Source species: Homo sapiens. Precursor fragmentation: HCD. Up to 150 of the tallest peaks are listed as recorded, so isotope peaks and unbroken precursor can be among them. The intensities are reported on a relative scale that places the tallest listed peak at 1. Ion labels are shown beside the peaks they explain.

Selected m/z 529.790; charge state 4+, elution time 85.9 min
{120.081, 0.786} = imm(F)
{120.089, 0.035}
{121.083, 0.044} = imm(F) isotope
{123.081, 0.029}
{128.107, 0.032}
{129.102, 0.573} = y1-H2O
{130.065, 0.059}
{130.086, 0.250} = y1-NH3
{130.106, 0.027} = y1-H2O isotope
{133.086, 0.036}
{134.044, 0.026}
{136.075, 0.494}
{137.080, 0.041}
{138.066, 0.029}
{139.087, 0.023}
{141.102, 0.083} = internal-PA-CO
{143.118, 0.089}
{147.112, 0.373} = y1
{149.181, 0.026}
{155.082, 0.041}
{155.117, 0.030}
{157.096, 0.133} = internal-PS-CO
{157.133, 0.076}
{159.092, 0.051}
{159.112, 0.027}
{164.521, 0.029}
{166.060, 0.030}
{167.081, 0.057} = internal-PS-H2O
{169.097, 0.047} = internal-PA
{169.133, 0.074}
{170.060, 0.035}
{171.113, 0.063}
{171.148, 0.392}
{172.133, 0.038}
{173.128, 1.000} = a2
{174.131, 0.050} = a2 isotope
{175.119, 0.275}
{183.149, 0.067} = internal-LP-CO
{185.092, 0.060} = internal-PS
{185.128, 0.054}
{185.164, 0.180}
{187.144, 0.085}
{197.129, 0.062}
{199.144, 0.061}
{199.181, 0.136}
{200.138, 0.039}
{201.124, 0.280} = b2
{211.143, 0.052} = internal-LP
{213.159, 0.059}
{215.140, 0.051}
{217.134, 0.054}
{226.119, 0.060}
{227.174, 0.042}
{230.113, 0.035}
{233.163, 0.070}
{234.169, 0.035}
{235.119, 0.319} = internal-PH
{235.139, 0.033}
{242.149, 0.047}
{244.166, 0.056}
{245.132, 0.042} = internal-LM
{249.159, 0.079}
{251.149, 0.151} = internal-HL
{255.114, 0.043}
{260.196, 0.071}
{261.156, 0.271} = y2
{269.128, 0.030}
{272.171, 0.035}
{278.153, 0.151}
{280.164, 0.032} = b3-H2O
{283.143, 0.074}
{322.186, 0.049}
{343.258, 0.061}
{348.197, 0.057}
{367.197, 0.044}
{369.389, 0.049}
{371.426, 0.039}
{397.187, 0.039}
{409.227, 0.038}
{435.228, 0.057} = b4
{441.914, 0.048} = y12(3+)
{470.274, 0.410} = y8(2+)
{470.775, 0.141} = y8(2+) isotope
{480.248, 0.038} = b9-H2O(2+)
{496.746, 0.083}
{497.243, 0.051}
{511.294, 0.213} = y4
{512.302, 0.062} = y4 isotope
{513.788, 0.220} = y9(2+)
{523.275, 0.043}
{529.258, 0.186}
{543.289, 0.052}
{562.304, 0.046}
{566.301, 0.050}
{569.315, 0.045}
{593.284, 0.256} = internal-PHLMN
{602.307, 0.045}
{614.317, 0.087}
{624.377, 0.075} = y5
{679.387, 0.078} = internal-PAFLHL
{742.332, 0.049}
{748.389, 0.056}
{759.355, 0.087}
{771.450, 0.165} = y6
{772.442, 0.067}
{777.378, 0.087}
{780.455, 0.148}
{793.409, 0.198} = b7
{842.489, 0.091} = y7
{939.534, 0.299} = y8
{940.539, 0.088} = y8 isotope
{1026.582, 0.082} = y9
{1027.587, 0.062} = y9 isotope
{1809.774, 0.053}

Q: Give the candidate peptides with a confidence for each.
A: SLPHLMNPSISPAFLHLNK - 0.99

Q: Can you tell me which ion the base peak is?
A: The identity of the m/z 173.128 peak is a2: the first 2 residues (SL), charge 1+, minus CO.

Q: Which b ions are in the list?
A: b2, b4 and b7.

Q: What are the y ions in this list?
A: y1, y2, y4, y5, y6, y7, y8, y9 and y12.

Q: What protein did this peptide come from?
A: Ribonucleoprotein PTB-binding 2 (RAVER2, Q9HCJ3), residues 376 to 394.